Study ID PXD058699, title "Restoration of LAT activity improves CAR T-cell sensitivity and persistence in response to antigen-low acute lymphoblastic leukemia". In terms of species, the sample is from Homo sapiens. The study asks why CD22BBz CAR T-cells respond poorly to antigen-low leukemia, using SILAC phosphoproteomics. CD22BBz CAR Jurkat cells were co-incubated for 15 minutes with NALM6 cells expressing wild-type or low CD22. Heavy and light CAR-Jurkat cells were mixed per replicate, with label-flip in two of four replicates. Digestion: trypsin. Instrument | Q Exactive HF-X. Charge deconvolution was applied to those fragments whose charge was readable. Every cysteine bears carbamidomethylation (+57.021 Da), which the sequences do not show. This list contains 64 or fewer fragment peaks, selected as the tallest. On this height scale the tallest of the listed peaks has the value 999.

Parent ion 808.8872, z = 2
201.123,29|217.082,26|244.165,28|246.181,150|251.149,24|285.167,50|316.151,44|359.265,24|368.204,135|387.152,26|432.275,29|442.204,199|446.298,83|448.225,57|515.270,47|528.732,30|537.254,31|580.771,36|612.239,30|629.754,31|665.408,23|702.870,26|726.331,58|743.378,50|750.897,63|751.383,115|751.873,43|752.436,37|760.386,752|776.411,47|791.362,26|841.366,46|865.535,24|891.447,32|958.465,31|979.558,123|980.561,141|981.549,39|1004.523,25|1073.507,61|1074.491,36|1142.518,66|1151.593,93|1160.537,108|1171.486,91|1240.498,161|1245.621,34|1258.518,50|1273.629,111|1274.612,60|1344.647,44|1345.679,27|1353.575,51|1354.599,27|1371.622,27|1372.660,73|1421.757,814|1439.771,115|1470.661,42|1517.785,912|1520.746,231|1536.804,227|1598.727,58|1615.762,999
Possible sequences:
1) RQT[+79.9663]FIDNTDSIVK: confident
PTMs: phosphorylation on T3
Precursor error: -0.5 ppm
Explained intensity: 23%
Bonds covered: 10 of 12
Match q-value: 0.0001
Protein's organism: Homo sapiens
Order not shown by the fragments: R1-Q2, N7-T8
Fragment matches: y2 246.181, b2 285.167, internal DSI 316.151, y3 359.265, b3-98 368.204, y4 446.298, b4-98 515.270, b8^2 528.732, b9-98^2 537.254, b10-98^2 580.771, b10^2 629.754, b5 726.331, b6-98 743.378, y7 776.411, b6 841.366, y8 891.447, b8-98 958.465, y9 1004.523, b9-98 1073.507, y10 1151.593, b10-98 1160.537, b9 1171.486, b10-18 1240.498, b10 1258.518, b11-98 1273.629, b11-18 1353.575, b12 1470.661